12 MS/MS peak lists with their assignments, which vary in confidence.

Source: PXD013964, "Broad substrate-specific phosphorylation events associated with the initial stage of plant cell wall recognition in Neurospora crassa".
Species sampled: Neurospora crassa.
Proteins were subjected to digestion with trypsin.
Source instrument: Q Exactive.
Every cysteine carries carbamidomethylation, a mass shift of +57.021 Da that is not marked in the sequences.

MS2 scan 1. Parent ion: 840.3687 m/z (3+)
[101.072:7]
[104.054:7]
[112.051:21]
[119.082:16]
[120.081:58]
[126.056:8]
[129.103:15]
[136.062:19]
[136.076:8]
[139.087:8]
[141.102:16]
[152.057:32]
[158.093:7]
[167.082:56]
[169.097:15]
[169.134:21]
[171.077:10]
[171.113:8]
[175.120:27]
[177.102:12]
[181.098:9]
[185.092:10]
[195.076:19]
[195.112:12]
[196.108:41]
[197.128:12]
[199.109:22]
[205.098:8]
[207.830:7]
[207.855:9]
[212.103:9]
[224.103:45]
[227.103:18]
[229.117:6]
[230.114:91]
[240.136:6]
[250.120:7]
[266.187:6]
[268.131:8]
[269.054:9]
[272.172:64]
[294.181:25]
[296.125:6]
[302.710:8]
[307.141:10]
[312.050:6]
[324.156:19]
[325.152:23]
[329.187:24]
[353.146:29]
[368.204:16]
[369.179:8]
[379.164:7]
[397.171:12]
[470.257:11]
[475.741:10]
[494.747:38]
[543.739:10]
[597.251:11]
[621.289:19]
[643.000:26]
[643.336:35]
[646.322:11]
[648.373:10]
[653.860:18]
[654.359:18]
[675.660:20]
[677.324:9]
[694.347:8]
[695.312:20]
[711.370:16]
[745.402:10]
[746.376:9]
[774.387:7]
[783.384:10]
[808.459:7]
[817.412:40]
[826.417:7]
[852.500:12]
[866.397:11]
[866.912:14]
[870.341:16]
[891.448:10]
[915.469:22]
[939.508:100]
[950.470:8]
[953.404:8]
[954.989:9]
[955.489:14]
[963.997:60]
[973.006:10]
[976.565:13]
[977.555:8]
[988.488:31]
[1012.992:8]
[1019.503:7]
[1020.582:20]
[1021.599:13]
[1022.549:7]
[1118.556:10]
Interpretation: TS(ph)PEPPVPDDQRT(ph)PPPPTFAGR (confidence 0.85); alternatively T(ph)SPEPPVPDDQRT(ph)PPPPTFAGR (confidence 0.05)
Protein: G/U mismatch-specific DNA glycosylase (NCU02098, Q7SDB2) | Residues: 2-23 | Order taken from the database: T1-S2, P3-E4, P5-V7, P8-T13, P16-G21
Fragment annotation (top candidate): 101.07 = imm(Q), 120.08 = imm(F), 158.09 = y1-NH3, 171.08 = b2-H3PO4, 175.12 = y1, 268.13 = b3-H3PO4, 269.05 = b2, 294.18 = internal-PPV, 324.16 = internal-PEP, 397.17 = b4-H3PO4, 470.26 = y9++, 621.29 = internal-PPVPDD, 653.86 = y12-H3PO4++, 654.36 = y12-H3PO4++ isotope, 711.37 = y13-H3PO4++, 745.40 = y7, 817.41 = y15-H3PO4++, 866.40 = y15++, 915.47 = y17-H3PO4++, 939.51 = y9, 964.00 = y18-H3PO4++, 1012.99 = y18++, 1022.55 = y10-H3PO4

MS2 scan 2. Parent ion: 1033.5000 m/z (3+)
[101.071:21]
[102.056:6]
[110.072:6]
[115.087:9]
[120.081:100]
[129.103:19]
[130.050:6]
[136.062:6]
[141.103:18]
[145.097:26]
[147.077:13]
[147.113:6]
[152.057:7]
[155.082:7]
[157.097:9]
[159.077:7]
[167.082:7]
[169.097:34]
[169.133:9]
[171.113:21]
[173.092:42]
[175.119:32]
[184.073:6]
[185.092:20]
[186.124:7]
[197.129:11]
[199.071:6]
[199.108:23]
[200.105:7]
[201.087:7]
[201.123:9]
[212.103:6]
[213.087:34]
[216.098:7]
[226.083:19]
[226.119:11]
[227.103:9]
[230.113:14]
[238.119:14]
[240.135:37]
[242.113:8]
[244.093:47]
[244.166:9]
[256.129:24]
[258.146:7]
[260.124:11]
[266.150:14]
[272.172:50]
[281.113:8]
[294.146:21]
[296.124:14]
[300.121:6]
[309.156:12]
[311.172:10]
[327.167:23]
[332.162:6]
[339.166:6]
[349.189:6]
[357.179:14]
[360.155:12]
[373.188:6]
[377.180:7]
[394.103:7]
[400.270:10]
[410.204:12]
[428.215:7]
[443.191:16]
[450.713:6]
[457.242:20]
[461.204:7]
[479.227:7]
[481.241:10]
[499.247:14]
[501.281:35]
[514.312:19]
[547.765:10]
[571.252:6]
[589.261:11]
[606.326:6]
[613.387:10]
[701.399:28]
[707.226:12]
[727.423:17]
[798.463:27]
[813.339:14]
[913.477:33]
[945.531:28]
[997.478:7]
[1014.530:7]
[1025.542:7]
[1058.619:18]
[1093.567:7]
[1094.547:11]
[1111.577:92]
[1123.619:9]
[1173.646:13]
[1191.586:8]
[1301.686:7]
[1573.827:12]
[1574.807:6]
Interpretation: TASPAASTS(ph)PVVASFAGTNQDLFANVNKPR (confidence 0.55); alternatively TASPAASTSPVVAS(ph)FAGTNQDLFANVNKPR (confidence 0.25); alternatively TASPAAST(ph)SPVVASFAGTNQDLFANVNKPR (confidence 0.10); alternatively TASPAASTSPVVASFAGT(ph)NQDLFANVNKPR (confidence 0.05)
Protein: CCZ1/INTU/HSP4 first Longin domain-containing protein (NCU04598, Q1K6C1) | Residues: 870-899
Fragment annotation (top candidate): 101.07 = imm(Q), 120.08 = imm(F), 145.10 = a2, 155.08 = b2-H2O, 173.09 = b2, 175.12 = y1, 212.10 = internal-AAS-H2O, 230.11 = internal-AAS, 238.12 = internal-ASP-H2O, 240.14 = internal-PAA, 242.11 = b3-H2O, 256.13 = internal-ASP, 258.15 = internal-VAS, 260.12 = b3, 272.17 = y2, 327.17 = internal-ASPA, 339.17 = b4-H2O, 357.18 = b4, 400.27 = y3, 410.20 = b5-H2O, 428.22 = b5, 481.24 = b6-H2O, 499.25 = b6, 514.31 = y4, 613.39 = y5, 727.42 = y6, 798.46 = y7, 945.53 = y8, 1058.62 = y9, 1173.65 = y10, 1301.69 = y11, 1573.83 = y14

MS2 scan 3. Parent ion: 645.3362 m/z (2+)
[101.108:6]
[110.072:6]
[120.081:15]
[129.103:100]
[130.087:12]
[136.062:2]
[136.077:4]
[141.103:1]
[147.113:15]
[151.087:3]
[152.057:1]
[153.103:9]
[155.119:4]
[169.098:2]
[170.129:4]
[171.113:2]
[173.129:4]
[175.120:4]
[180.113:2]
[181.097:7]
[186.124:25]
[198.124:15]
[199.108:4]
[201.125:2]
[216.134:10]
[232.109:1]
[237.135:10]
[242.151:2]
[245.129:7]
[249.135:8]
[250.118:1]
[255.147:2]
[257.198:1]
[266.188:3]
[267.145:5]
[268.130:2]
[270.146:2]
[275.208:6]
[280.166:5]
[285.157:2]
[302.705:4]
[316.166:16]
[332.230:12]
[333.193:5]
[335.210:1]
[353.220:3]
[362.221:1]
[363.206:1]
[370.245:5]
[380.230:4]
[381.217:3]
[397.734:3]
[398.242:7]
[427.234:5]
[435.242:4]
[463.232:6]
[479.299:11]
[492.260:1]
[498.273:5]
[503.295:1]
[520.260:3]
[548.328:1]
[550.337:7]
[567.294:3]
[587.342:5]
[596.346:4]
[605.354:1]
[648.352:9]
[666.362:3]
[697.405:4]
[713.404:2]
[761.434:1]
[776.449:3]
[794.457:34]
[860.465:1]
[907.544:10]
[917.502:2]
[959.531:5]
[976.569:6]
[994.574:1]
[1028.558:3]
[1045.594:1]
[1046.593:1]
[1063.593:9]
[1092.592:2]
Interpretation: KSS(ph)LPFAFGKK (confidence 0.80); alternatively KS(ph)SLPFAFGKK (confidence 0.20)
Protein: PH domain-containing protein (NCU00935, Q7SFB2) | Residues: 466-476
Fragment annotation (top candidate): 101.11 = a1, 120.08 = imm(F), 129.10 = y1-H2O, 130.09 = y1-NH3, 147.11 = y1, 198.12 = b2-H2O, 199.11 = b2-NH3, 216.13 = b2, 257.20 = y2-H2O, 275.21 = y2, 285.16 = b3-H3PO4, 316.17 = internal-PFA, 332.23 = y3, 333.19 = internal-FGK, 397.73 = y7++, 398.24 = b4-H3PO4, 463.23 = internal-PFAF, 479.30 = y4, 520.26 = internal-PFAFG, 550.34 = y5, 596.35 = parent-H3PO4++, 648.35 = internal-PFAFGK, 697.41 = y6, 713.40 = b7-H3PO4, 794.46 = y7, 860.47 = b8-H3PO4, 907.54 = y8, 976.57 = y9-H3PO4, 1045.59 = b10-H3PO4, 1046.59 = b10-H3PO4 isotope, 1063.59 = y10-H3PO4

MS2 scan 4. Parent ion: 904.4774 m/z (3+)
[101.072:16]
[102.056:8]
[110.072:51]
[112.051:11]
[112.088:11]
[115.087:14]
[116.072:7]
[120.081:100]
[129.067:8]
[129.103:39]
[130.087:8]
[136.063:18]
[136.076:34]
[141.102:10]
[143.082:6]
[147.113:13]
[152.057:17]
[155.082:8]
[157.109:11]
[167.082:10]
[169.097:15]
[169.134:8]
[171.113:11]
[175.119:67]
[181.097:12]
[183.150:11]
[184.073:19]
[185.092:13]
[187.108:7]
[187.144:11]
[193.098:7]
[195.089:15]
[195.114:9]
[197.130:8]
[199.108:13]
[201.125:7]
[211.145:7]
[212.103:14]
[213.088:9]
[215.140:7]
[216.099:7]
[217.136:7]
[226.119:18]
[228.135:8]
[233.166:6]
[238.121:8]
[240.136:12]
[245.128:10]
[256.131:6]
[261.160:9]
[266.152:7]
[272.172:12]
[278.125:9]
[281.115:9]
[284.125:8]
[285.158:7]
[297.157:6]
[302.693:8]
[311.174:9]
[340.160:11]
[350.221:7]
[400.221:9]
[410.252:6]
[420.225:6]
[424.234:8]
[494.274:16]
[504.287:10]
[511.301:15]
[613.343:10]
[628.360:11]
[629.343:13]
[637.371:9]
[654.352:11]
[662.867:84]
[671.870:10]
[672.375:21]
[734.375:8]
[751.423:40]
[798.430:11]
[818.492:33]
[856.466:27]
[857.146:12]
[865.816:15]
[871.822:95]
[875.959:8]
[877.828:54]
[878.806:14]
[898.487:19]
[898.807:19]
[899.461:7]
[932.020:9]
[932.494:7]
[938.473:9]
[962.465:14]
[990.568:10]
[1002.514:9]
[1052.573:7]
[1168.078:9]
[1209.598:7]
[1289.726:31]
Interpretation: RGPVGGINPPPGRS(ph)PTTATPPLPPAAR (confidence 0.90)
Protein: EF hand domain-containing protein (NCU09469, Q7SC12) | Residues: 243-269 | Order taken from the database: R1-V4, G5-I7, P9-R13, P15-T17, A18-T19, P20-L22, P23-A26
Fragment annotation: 112.09 = imm(R-NH3), 157.11 = y1-H2O, 175.12 = y1, 228.14 = internal-GGI, 240.14 = internal-PAA, 266.15 = internal-PPA, 285.16 = internal-GIN, 311.17 = internal-GPVG, 410.25 = b4, 494.27 = y5-NH3, 511.30 = y5, 628.36 = b13++, 637.37 = b7, 662.87 = b14-H3PO4++, 751.42 = b8, 818.49 = y8, 871.82 = parent-H3PO4+++, 898.49 = parent-H2O+++, 898.81 = parent-NH3+++, 932.02 = y19-H3PO4++, 938.47 = b19-H2O++, 990.57 = y10, 1289.73 = y13

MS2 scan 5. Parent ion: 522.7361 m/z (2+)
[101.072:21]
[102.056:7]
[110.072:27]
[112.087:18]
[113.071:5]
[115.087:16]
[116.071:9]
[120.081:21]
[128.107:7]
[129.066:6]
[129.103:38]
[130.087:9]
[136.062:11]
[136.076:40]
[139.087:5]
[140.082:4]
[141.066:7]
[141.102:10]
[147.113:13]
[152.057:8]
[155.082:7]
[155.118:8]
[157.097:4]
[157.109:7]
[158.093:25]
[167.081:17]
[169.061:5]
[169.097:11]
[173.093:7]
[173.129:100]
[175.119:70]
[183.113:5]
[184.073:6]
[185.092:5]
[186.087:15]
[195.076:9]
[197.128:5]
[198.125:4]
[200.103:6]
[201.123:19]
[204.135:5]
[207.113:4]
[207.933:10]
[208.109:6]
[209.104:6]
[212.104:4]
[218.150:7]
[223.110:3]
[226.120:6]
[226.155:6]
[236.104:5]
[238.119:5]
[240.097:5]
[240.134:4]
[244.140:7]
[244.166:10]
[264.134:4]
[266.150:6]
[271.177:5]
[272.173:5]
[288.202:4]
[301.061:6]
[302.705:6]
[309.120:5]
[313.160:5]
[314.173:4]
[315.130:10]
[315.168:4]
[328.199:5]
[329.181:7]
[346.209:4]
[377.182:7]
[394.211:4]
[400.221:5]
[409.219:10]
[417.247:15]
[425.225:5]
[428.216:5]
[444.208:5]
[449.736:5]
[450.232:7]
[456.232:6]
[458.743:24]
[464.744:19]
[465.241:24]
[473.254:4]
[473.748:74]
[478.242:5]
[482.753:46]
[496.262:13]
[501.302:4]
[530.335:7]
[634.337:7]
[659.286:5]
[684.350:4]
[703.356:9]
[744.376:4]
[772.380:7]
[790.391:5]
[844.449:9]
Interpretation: RSS(ph)MSQLR (confidence 0.95)
Protein: Kinesin (NCU06832, V5IR03) | Residues: 193-200 | Order taken from the database: R1-S2, M4-Q6
Fragment annotation: 101.07 = imm(Q), 112.09 = imm(R-NH3), 157.11 = y1-H2O, 158.09 = y1-NH3, 175.12 = y1, 244.14 = b2, 271.18 = y2-NH3, 288.20 = y2, 313.16 = b3-H3PO4, 329.18 = internal-SQL, 444.21 = b4-H3PO4, 473.75 = parent-H3PO4++, 634.34 = y5, 659.29 = b6-H3PO4, 703.36 = y6-H3PO4, 772.38 = b7-H3PO4, 790.39 = y7-H3PO4

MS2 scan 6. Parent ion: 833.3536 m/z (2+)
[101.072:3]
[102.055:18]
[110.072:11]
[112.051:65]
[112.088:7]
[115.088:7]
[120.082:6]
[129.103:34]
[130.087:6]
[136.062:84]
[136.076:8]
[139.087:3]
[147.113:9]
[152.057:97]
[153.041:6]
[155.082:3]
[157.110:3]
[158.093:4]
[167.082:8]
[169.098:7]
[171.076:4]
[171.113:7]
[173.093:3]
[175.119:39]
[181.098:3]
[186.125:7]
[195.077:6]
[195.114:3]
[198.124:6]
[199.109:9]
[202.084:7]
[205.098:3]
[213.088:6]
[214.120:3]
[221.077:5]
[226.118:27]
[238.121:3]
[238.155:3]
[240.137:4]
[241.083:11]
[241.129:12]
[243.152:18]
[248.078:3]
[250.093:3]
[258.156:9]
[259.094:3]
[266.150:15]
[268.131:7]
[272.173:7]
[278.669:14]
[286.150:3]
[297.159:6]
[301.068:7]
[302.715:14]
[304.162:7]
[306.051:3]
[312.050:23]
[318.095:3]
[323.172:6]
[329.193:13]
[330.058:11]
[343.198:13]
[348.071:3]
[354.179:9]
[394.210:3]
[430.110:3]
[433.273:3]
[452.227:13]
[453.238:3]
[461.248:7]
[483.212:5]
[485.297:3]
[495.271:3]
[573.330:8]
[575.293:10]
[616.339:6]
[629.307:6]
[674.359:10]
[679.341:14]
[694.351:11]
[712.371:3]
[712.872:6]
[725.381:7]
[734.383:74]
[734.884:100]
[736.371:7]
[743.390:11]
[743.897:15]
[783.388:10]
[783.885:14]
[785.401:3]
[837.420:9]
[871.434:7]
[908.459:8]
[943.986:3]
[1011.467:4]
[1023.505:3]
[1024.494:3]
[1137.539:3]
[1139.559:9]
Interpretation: TPS(ph)YNDAYVNGTQR (confidence 0.50); alternatively TPSY(ph)NDAYVNGTQR (confidence 0.30); alternatively T(ph)PSYNDAYVNGTQR (confidence 0.10)
Protein: Serine/threonine-protein kinase MAK (prk-8, Q1K5L2) | Residues: 487-500
Fragment annotation (top candidate): 101.07 = imm(Q), 112.09 = imm(R-NH3), 136.08 = imm(Y), 157.11 = y1-H2O, 158.09 = y1-NH3, 171.11 = a2, 175.12 = y1, 181.10 = b2-H2O, 199.11 = b2, 268.13 = b3-H3PO4, 286.15 = y2-NH3, 461.25 = y4, 575.29 = y5, 674.36 = y6, 837.42 = y7, 908.46 = y8, 1023.51 = y9, 1137.54 = y10

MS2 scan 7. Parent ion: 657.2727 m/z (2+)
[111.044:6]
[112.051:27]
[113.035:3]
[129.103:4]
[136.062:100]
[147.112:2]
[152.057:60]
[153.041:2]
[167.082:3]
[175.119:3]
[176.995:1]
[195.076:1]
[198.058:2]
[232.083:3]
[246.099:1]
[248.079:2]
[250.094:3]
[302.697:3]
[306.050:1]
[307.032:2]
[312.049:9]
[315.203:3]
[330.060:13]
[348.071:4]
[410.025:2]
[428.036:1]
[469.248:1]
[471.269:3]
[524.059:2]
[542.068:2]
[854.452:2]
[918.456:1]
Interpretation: M(ox)MT(ph)PSAQPAQR (confidence 0.70); alternatively MM(ox)T(ph)PSAQPAQR (confidence 0.20)
Protein: AMI1 protein (eat-3, Q7SDY4) | Residues: 633-643
Fragment annotation (top candidate): 175.12 = y1, 469.25 = y9-H3PO4++, 471.27 = y4, 854.45 = y8

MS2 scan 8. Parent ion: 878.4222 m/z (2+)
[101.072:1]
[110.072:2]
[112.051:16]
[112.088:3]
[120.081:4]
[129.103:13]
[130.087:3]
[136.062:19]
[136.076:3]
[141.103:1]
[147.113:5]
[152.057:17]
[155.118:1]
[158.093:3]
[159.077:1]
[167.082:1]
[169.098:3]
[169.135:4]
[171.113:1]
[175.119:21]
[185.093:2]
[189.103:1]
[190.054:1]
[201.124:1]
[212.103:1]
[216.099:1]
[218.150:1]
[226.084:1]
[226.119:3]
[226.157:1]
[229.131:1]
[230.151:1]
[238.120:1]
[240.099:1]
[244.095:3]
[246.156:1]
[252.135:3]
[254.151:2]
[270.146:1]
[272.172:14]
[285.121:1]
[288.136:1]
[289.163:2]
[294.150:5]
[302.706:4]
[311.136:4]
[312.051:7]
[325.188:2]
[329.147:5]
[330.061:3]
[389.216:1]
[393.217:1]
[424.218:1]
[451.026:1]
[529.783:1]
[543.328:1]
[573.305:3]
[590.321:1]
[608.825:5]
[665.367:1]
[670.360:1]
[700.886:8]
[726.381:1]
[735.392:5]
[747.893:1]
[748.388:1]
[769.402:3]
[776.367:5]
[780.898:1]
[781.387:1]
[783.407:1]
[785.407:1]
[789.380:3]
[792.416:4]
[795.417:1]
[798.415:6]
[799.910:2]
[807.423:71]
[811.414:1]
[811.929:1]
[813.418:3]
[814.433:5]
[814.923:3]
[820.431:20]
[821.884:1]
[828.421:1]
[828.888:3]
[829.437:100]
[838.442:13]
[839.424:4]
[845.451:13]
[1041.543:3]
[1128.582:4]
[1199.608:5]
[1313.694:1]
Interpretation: STS(ph)AIASGRPGTSSAVAR (confidence 0.85); alternatively S(ph)TSAIASGRPGTSSAVAR (confidence 0.10)
Protein: Kelch domain-containing protein-containing protein (pod-4, Q7SG00) | Residues: 194-211 | Order taken from the database: S1-S3, G8-R9, G11-T12, S13-V16
Fragment annotation (top candidate): 112.09 = imm(R-NH3), 158.09 = y1-NH3, 175.12 = y1, 216.10 = internal-ASG, 229.13 = y2-NH3, 246.16 = y2, 329.15 = b4-H3PO4, 529.78 = y11++, 573.31 = y12++, 590.32 = y6, 608.83 = y13++, 665.37 = y14++, 700.89 = y15++, 735.39 = y16-H3PO4++, 748.39 = y8, 813.42 = b9-H3PO4, 828.42 = y9-NH3, 829.44 = parent-H3PO4++, 845.45 = y9, 1041.54 = y11-NH3, 1128.58 = y12-NH3, 1199.61 = y13-NH3

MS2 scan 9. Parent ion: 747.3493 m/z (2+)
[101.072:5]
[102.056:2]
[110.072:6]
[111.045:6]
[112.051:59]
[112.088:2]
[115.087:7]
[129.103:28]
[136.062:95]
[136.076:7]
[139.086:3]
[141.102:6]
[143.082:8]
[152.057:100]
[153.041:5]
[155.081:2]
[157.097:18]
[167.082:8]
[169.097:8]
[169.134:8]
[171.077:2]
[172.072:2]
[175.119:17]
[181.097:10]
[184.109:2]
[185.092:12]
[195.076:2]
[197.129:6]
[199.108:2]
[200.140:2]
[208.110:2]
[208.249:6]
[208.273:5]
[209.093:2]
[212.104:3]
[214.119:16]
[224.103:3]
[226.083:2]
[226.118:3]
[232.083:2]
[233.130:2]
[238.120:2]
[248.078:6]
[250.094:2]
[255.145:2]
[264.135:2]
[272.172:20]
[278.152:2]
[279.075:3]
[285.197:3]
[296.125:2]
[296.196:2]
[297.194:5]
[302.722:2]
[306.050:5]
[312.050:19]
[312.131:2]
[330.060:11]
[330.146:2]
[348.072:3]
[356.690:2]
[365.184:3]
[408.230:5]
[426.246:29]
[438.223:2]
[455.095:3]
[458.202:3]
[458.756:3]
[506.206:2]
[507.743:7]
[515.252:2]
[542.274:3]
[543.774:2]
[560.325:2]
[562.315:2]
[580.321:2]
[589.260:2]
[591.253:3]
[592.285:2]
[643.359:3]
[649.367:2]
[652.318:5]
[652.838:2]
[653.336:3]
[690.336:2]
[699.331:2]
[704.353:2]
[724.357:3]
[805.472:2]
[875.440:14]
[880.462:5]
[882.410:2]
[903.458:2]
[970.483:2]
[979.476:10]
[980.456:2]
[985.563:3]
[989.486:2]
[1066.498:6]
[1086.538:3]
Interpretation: AAAVPT(ph)PKAT(ph)PPGR (confidence 0.90)
Protein: Histone H3-like centromeric protein hH3v (hH3v, Q7RXR3) | Residues: 18-31 | Order taken from the database: V4-T6, P7-T10, P11-G13
Fragment annotation: 112.09 = imm(R-NH3), 115.09 = a2, 143.08 = b2, 175.12 = y1, 214.12 = b3, 426.25 = y4, 542.27 = y10-H3PO4++, 580.32 = y6-H3PO4, 591.25 = b6, 805.47 = y8-H3PO4, 970.48 = b10-H3PO4

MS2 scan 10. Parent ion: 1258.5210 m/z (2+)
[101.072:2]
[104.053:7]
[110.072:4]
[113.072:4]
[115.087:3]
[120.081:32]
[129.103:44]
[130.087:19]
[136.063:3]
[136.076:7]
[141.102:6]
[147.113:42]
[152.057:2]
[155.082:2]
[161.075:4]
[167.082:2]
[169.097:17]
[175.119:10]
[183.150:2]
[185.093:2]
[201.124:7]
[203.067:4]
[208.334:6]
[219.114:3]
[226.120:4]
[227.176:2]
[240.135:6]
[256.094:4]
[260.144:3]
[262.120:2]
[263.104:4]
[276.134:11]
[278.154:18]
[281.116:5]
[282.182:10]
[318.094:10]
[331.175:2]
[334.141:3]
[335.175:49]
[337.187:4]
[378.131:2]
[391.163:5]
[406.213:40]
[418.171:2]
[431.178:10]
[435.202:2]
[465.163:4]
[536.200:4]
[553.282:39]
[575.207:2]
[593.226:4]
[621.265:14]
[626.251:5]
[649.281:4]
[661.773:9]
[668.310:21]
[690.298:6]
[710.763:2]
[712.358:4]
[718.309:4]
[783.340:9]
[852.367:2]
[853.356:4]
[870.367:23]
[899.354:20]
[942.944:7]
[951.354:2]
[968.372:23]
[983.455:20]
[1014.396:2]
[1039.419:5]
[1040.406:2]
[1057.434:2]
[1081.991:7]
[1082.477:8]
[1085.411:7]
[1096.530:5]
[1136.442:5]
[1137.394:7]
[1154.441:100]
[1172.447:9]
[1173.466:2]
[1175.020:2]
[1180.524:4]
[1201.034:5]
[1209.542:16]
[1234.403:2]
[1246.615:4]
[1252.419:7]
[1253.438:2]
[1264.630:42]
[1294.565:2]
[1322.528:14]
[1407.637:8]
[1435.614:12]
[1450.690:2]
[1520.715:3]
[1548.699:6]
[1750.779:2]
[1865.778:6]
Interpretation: S(ph)ADYDRYDADPAILSDDFAGMK (confidence 0.99)
Protein: CUE domain-containing protein (NCU11427, A7UXH9) | Residues: 279-300 | Order taken from the database: A2-D3, Y4-D5, R6-D8, P11-A12
Fragment annotation: 104.05 = imm(M), 120.08 = imm(F), 129.10 = y1-H2O, 130.09 = y1-NH3, 136.08 = imm(Y), 141.10 = internal-PA-CO, 147.11 = y1, 169.10 = internal-PA, 201.12 = internal-LS, 203.07 = internal-SD, 219.11 = internal-FA, 227.18 = internal-IL, 256.09 = b3-H3PO4, 260.14 = y2-H2O, 263.10 = internal-DF, 276.13 = internal-FAG, 278.15 = y2, 282.18 = internal-PAI, 318.09 = internal-SDD, 334.14 = internal-DFA, 335.18 = y3, 378.13 = internal-DDF, 391.16 = internal-DFAG, 406.21 = y4, 431.18 = internal-LSDD, 435.20 = internal-YDR, 465.16 = internal-ADYD, 553.28 = y5, 626.25 = b11-H3PO4++, 661.77 = b12-H3PO4++, 668.31 = y6, 710.76 = b12++, 718.31 = b13-H3PO4++, 783.34 = y7, 852.37 = y8-H2O, 853.36 = b7-H3PO4, 870.37 = y8, 942.94 = y17++, 968.37 = b8-H3PO4, 983.46 = y9, 1039.42 = b9-H3PO4, 1081.99 = y19++, 1096.53 = y10, 1137.39 = b9, 1154.44 = b10-H3PO4, 1175.02 = y21++, 1209.54 = parent-H3PO4++, 1234.40 = b10-H2O, 1246.62 = y12-H2O, 1252.42 = b10, 1264.63 = y12, 1322.53 = b12-H3PO4, 1435.61 = b13-H3PO4, 1450.69 = y14, 1548.70 = b14-H3PO4, 1750.78 = b16-H3PO4, 1865.78 = b17-H3PO4

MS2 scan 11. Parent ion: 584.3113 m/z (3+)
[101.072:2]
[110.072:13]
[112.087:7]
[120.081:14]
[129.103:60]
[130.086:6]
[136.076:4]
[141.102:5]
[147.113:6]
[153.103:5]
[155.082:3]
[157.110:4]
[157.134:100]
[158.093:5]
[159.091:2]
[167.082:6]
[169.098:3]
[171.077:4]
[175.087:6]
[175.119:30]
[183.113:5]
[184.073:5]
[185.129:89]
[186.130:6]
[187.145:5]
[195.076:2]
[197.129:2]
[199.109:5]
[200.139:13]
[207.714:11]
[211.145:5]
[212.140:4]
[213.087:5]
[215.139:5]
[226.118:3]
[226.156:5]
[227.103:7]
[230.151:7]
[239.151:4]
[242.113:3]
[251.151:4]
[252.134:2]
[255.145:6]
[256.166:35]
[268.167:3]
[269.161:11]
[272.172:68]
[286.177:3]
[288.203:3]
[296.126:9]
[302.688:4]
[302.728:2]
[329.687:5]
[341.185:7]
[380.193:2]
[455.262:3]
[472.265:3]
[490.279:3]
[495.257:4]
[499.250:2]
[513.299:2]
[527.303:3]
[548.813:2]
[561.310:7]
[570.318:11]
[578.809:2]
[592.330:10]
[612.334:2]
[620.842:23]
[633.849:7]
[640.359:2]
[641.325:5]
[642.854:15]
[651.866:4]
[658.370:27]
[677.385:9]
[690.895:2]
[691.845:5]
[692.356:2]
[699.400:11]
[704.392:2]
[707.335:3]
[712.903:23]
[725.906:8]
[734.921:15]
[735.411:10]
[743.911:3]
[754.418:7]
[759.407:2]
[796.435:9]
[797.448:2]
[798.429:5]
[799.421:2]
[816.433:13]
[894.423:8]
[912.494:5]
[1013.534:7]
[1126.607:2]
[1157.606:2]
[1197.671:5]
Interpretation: ALALTSATKPTRTS(ph)PR (confidence 0.85)
Protein: Inner centromere protein ARK-binding domain-containing protein (NCU05211, Q7S9C3) | Residues: 1412-1427 | Order taken from the database: A1-L2, S6-K9, P10-S14
Fragment annotation: 112.09 = imm(R-NH3), 157.11 = y1-H2O, 157.13 = a2, 158.09 = y1-NH3, 175.12 = y1, 185.13 = b2, 186.13 = b2 isotope, 187.15 = internal-LT-CO, 197.13 = internal-LT-H2O, 199.11 = internal-PT, 212.14 = internal-TK-H2O, 215.14 = internal-LT, 226.16 = internal-KP, 230.15 = internal-TK, 255.15 = y2-NH3, 256.17 = b3, 268.17 = internal-ALT-H2O, 272.17 = y2, 286.18 = internal-ALT, 513.30 = y9-H3PO4++, 548.81 = y10-H3PO4++, 592.33 = y11-H3PO4++, 641.33 = y11++, 642.85 = y12-H3PO4++, 691.85 = y12++, 734.92 = y14-H3PO4++, 894.42 = y7

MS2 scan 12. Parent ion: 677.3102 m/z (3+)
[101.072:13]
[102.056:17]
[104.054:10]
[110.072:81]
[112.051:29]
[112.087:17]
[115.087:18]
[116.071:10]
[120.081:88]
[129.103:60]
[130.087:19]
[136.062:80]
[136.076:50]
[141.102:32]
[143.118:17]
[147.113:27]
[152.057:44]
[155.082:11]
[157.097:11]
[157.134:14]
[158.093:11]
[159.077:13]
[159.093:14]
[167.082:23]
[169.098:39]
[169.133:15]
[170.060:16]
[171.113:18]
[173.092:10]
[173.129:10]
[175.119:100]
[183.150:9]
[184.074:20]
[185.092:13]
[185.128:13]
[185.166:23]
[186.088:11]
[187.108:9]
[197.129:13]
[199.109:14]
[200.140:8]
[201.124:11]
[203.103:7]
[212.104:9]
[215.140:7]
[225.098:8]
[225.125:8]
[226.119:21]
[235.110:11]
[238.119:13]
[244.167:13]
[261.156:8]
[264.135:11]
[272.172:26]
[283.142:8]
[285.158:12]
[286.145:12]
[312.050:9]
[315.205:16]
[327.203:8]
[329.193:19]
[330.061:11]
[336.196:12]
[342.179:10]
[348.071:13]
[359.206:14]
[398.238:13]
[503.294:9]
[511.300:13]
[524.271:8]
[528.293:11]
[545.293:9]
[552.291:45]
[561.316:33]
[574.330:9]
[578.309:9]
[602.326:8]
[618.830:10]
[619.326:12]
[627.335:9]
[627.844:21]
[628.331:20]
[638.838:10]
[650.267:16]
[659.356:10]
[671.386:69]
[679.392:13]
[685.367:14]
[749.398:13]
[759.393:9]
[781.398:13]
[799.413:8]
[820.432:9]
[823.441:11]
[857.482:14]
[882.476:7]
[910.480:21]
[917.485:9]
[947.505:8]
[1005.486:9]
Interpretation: TTGDSQPSFAS(ph)SLPASQLR (confidence 0.50); alternatively TTGDSQPSFASS(ph)LPASQLR (confidence 0.20); alternatively TTGDSQPS(ph)FASSLPASQLR (confidence 0.10); alternatively TTGDS(ph)QPSFASSLPASQLR (confidence 0.05)
Protein: DNA replication licensing factor MCM3 (NCU08009, Q7SAN2) | Residues: 780-798
Fragment annotation (top candidate): 101.07 = imm(Q), 112.09 = imm(R-NH3), 120.08 = imm(F), 158.09 = y1-NH3, 175.12 = y1, 185.09 = b2-H2O, 203.10 = b2, 336.20 = y6++, 503.29 = y4, 574.33 = y5, 671.39 = y6